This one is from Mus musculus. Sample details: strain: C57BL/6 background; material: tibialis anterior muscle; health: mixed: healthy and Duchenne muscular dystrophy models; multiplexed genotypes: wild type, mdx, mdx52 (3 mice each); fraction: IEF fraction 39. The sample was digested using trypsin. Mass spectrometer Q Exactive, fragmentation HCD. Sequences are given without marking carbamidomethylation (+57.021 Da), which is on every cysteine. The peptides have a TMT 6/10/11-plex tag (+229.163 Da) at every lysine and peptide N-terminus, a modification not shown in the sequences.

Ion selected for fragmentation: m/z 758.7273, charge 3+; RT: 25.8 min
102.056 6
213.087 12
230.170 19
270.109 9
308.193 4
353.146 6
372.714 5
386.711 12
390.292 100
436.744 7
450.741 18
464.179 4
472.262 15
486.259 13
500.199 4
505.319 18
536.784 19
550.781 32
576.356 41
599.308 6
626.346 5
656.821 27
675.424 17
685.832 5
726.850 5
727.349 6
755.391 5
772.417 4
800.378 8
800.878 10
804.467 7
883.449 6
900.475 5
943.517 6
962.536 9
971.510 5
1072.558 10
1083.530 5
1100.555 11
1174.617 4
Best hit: no confident match
Observed mass: 2273.160 Da